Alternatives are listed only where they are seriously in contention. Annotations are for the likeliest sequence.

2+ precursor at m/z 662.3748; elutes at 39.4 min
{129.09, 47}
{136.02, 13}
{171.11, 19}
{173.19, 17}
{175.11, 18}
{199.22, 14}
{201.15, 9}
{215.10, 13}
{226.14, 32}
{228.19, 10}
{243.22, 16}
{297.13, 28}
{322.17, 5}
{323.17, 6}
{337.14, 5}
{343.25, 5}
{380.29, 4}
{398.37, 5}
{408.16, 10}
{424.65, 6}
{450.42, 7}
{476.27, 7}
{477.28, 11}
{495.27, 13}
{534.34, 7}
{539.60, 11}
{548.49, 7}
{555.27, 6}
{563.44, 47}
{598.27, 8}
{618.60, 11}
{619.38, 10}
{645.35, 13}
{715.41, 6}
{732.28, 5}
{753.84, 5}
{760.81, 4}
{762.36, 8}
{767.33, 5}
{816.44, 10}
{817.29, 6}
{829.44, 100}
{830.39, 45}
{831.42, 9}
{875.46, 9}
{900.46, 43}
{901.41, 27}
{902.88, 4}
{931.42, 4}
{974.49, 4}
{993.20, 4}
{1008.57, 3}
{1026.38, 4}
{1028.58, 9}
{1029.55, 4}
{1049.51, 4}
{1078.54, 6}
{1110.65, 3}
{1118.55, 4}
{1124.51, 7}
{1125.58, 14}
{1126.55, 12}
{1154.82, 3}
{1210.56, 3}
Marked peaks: 136.02 is imm. Y | 171.11 is a2 | 175.11 is y1 | 199.22 is b2 | 477.28 is b5-18 | 495.27 is b5 | 548.49 is y4 | 563.44 is y10^2 | 645.35 is y5 | 715.41 is y6-17 | 732.28 is y6 | 829.44 is y7 | 830.39 is y7 iso1 | 900.46 is y8 | 901.41 is y8 iso1 | 1028.58 is y9 | 1029.55 is y9 iso1 | 1125.58 is y10 | 1126.55 is y10 iso1
Proposed sequence: PTPKAPSPPLYR
Posterior probability: 99%
PTMs: none; Chemical formula: C62H98N16O16; Theoretical neutral mass: 1322.7347 Da; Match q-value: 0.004

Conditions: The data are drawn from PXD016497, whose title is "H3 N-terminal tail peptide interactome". Species sampled: Xenopus laevis. The sample: material: egg extract; extract: biotinylated H3.3 N-terminal tail peptide pull-down, streptavidin beads. The peptides result from digestion with trypsin. Setup: Orbitrap Fusion, HCD. Low-resolution MS/MS; allow 0.5 m/z on fragment masses.